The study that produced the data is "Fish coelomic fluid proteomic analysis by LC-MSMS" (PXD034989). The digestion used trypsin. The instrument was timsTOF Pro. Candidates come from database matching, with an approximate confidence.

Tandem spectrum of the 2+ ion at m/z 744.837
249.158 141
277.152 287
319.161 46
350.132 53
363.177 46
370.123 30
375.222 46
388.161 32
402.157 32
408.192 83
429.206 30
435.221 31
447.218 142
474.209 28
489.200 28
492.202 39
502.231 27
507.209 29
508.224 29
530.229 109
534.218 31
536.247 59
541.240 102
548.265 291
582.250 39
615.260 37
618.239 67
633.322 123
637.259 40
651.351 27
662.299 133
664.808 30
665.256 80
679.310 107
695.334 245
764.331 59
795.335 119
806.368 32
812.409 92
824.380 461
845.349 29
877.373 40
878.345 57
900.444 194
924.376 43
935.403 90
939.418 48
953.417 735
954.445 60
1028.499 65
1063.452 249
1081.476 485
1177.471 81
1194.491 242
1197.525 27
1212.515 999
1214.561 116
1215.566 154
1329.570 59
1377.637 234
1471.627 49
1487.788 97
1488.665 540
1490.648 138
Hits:
#1 YLMQEEFTQDGK - 99%
Formula: C65H97N15O23S; Intensity explained: 59%; Backbone bonds with an ion: 8 of 11; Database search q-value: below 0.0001
Interpreted peaks:
mz,ion
249.158,a2
277.152,b2
319.161,y3
402.157,internal TQDG
408.192,b3
429.206,y4-H2O
447.218,y4
502.231,internal LMQE
507.209,internal EEFT
534.218,internal QEEF
536.247,b4
541.240,y9^2
548.265,y5
695.334,y6
806.368,y7-H2O
824.380,y7
924.376,b7-NH3
935.403,y8-H2O
953.417,y8
1081.476,y9
1212.515,y10
1488.665,prec